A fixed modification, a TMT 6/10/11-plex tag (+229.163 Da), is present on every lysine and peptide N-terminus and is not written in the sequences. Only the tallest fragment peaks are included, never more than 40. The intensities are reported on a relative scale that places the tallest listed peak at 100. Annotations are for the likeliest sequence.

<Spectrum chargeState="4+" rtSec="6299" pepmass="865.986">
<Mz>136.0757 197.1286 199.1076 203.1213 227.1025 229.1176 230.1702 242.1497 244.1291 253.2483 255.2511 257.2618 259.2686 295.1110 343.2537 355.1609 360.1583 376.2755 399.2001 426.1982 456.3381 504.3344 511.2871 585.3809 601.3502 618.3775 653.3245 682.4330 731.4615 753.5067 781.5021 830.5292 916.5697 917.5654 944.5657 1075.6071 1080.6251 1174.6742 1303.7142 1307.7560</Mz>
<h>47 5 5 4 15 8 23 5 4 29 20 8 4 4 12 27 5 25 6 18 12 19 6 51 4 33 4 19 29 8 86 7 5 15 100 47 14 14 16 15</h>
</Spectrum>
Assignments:
- 376.2755: y1 +K
- 504.3344: y2 +Q
- 618.3775: y3 +N
- 731.4615: y4 +L
- 830.5292: y5 +V
- 917.5654: y6 +S
- 1080.6251: y7 +Y
- 1307.7560: y10 +GGI
- 343.2537: b1 +L
- 456.3381: b2 +L
- 585.3809: b3 +E
- 682.4330: b4 +P
- 781.5021: b5 +V
- 944.5657: b6 +Y
- 1075.6071: b7 +M
- 1174.6742: b8 +V
- 1303.7142: b9 +E
- 601.3502: y3-NH3
- 753.5067: a5
- 916.5697: a6
- 197.1286: int PV
- 199.1076: int EP-CO
- 227.1025: int EP
- 229.1176: int VE
- 242.1497: int IQ
- 295.1110: int YM
- 355.1609: int PEQ
- 360.1583: int MVE
- 426.1982: int QAPE
- 136.0757: immonium Y
- 230.1702: whole tag
Match: LLEPVYMVEIQAPEQALGGIYSVLNQK
Reliability: 99%
Formula: C153[13C]8H260N34[15N]2O45S
Share of listed intensity explained: 89%
Neutral mass: 3459.915 Da
Stretches of unproven order: I10-L17, G18-I20

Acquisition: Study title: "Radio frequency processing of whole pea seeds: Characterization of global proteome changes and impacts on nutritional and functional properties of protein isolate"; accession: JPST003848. The sample was sourced from Lathyrus oleraceus subsp. oleraceus. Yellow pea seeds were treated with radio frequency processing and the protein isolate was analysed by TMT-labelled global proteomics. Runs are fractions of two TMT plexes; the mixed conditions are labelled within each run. Proteins were digested with trypsin. Note that the instrument was Q Exactive.